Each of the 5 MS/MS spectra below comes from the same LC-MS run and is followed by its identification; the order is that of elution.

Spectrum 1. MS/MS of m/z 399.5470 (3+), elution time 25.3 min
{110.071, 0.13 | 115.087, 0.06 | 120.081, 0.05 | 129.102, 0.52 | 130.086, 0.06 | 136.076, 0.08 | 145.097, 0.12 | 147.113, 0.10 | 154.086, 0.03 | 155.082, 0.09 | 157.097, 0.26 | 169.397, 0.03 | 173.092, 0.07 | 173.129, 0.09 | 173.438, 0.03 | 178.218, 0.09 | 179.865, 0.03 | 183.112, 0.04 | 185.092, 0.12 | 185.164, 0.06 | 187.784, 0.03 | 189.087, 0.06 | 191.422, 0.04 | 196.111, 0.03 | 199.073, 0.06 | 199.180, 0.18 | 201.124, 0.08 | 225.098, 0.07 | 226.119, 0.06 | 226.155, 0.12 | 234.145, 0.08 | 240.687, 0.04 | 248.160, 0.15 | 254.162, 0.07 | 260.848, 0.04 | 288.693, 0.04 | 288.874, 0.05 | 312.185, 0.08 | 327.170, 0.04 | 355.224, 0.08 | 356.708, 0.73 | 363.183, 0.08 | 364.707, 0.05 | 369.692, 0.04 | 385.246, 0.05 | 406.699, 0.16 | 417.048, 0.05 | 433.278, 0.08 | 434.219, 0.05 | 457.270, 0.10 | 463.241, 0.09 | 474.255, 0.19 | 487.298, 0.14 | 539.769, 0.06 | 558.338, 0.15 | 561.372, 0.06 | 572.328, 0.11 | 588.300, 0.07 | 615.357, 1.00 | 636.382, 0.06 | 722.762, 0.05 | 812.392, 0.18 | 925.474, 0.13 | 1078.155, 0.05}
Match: ATVISHNPETK (99%)
Elemental formula: C51H85N15O18
Calculated mass: 1195.6197 Da
Explained intensity: 30%
Neutral mass: 1195.619 Da
Fragment matches: [(110.071, "imm(H)"), (129.102, "y1-H2O"), (130.086, "y1-NH3"), (145.097, "a2"), (147.113, "y1"), (155.082, "b2-H2O"), (173.092, "b2"), (248.160, "y2"), (363.183, "y6²⁺"), (385.246, "b4"), (406.699, "y7²⁺"), (463.241, "y8²⁺"), (474.255, "y4"), (588.300, "y5"), (812.392, "y7"), (925.474, "y8")]

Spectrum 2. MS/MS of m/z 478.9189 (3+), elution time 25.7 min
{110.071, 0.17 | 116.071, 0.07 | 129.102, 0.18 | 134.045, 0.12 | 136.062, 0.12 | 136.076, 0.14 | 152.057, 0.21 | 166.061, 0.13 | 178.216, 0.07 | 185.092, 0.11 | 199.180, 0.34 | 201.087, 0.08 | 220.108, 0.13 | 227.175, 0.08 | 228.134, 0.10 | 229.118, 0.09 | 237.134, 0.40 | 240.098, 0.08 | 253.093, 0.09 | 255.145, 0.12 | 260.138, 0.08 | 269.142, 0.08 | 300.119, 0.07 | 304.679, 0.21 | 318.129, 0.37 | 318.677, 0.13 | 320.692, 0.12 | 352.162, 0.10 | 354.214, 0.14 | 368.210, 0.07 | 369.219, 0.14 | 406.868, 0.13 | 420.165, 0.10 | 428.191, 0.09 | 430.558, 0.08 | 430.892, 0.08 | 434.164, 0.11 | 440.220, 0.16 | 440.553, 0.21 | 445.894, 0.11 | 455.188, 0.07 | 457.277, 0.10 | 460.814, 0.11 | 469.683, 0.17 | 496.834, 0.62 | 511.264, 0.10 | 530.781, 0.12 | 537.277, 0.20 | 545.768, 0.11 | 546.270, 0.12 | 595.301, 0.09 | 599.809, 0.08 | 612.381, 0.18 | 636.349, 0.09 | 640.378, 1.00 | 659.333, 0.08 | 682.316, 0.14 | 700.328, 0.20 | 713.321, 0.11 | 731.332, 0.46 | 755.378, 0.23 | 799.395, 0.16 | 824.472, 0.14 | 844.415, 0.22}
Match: VHDGKVVSTHEQV (90%)
Elemental formula: C61H99N19O21
Calculated mass: 1433.7263 Da
Explained intensity: 25%
Neutral mass: 1433.735 Da
Fragment matches: [(110.071, "imm(H)"), (228.134, "y2-H2O"), (229.118, "y2-NH3"), (237.134, "b2"), (260.138, "b5-H2O²⁺"), (269.142, "b5²⁺"), (318.677, "b6²⁺"), (352.162, "b3"), (368.210, "b7²⁺"), (445.894, "y12³⁺"), (455.188, "int STHE"), (530.781, "b10²⁺"), (537.277, "b5"), (595.301, "b11²⁺"), (599.809, "y11²⁺"), (636.349, "b6"), (659.333, "b12²⁺"), (682.316, "y6-H2O"), (700.328, "y6"), (799.395, "y7")]

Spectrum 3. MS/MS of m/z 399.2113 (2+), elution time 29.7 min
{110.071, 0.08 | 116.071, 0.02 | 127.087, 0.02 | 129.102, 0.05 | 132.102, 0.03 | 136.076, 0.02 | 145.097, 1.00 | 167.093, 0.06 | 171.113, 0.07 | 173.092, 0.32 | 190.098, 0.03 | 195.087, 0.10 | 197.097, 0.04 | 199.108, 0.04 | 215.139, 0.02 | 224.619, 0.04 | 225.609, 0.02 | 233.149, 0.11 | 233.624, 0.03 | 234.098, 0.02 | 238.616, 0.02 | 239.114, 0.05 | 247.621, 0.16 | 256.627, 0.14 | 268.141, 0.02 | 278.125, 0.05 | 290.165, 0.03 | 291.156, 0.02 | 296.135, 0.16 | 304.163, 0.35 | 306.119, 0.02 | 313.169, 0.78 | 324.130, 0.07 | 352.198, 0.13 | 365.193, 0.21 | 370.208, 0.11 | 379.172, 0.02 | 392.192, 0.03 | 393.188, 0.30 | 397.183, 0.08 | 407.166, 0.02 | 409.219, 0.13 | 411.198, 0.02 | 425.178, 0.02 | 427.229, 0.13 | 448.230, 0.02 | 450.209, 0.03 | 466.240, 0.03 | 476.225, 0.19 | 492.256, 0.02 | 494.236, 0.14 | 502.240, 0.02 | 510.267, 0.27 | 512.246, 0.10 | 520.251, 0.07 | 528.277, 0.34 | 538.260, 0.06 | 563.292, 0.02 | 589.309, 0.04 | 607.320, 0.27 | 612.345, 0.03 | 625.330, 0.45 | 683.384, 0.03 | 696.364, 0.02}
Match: TAPTGHTL (99%)
Elemental formula: C34H56N10O12
Calculated mass: 796.4079 Da
Explained intensity: 76%
Neutral mass: 796.408 Da
Fragment matches: [(110.071, "imm(H)"), (132.102, "y1"), (145.097, "a2"), (167.093, "int GH-CO"), (171.113, "int PT-CO"), (173.092, "b2"), (195.087, "int GH"), (199.108, "int PT"), (215.139, "y2-H2O"), (233.149, "y2"), (239.114, "int HT"), (278.125, "int TGH-H2O"), (296.135, "int TGH"), (304.163, "y6-H2O²⁺"), (313.169, "y6²⁺"), (352.198, "y3-H2O"), (370.208, "y3"), (393.188, "int PTGH"), (397.183, "int TGHT"), (409.219, "y4-H2O"), (427.229, "y4"), (494.236, "int PTGHT"), (510.267, "y5-H2O"), (528.277, "y5"), (607.320, "y6-H2O"), (625.330, "y6"), (696.364, "y7")]

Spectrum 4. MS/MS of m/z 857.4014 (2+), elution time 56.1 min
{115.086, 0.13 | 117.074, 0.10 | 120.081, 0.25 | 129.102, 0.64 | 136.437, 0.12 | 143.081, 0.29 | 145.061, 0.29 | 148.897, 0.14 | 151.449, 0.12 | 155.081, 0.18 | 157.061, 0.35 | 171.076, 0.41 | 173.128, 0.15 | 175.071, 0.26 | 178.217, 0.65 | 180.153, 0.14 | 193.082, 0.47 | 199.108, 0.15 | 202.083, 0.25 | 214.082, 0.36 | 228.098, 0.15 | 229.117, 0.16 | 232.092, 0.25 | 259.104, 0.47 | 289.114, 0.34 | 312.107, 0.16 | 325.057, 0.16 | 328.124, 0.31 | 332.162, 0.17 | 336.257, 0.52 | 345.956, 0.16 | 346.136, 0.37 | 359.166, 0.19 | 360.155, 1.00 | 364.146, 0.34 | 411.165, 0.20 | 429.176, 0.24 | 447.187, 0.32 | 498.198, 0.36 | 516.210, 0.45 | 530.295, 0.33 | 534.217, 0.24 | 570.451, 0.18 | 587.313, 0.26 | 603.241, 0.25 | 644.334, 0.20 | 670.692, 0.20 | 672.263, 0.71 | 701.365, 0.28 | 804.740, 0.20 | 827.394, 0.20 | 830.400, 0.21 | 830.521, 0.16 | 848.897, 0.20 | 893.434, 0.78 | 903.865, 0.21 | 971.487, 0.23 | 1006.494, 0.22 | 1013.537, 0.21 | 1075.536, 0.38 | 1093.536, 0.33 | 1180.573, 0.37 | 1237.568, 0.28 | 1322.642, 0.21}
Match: (pyro)-QFTSSSSIKGSSGLGGGSS (99%)
Elemental formula: C70H112N20O30
Calculated mass: 1712.7853 Da
Explained intensity: 44%
Neutral mass: 1712.788 Da
Fragment matches: [(120.081, "imm(F)"), (145.061, "int GS"), (175.071, "y2-H2O"), (193.082, "y2"), (202.083, "int GGS"), (232.092, "y3-H2O"), (259.104, "b2"), (289.114, "y4-H2O"), (332.162, "a3"), (346.136, "y5-H2O"), (360.155, "b3"), (364.146, "y5"), (429.176, "b4-H2O"), (447.187, "b4"), (516.210, "b5-H2O"), (534.217, "b5"), (603.241, "b6-H2O"), (848.897, "precursor-NH3²⁺"), (893.434, "y11"), (1006.494, "b10"), (1075.536, "y13-H2O"), (1180.573, "y14"), (1237.568, "b13")]

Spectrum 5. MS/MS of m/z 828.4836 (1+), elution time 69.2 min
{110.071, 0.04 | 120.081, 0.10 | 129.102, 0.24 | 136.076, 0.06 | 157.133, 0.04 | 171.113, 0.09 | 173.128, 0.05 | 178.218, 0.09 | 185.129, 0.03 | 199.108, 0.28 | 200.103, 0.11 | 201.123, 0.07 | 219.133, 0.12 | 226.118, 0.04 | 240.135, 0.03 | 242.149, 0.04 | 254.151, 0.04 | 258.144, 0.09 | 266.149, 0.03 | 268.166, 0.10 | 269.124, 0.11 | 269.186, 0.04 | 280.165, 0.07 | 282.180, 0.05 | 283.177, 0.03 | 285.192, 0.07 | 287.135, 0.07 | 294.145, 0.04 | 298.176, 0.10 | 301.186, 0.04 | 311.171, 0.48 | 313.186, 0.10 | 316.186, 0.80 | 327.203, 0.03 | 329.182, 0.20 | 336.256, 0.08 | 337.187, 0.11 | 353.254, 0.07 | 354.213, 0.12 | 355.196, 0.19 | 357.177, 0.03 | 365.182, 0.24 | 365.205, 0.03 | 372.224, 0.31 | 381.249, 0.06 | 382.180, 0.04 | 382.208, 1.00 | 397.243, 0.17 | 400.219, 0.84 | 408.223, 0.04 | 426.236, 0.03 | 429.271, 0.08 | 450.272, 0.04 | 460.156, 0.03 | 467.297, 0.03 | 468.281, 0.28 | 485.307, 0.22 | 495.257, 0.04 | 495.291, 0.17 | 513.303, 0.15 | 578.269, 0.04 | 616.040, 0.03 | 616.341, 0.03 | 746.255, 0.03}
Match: SLGAAIPTV (95%)
Elemental formula: C37H65N9O12
Calculated mass: 827.4753 Da
Explained intensity: 64%
Neutral mass: 827.476 Da
Fragment matches: [(157.133, "int AI-CO"), (171.113, "int LG"), (173.128, "a2"), (185.129, "int AI"), (199.108, "int PT"), (200.103, "int GAA"), (201.123, "b2"), (219.133, "y2"), (242.149, "int LGA"), (258.144, "b3"), (282.180, "int AIP"), (298.176, "y3-H2O"), (301.186, "a4"), (311.171, "b4-H2O"), (313.186, "int LGAA"), (316.186, "y3"), (329.182, "b4"), (372.224, "a5"), (382.208, "b5-H2O"), (400.219, "b5"), (429.271, "y4"), (485.307, "a6"), (495.291, "b6-H2O"), (513.303, "b6")]

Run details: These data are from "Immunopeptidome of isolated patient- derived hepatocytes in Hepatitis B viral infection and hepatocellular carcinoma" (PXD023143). The biological source of the sample is Homo sapiens. The sample: extract: HLA-I bound peptides (immunoprecipitation). Sample preparation did not include digestion with a protease. Fragmentation was carried out by HCD, with Orbitrap Fusion Lumos as the instrument.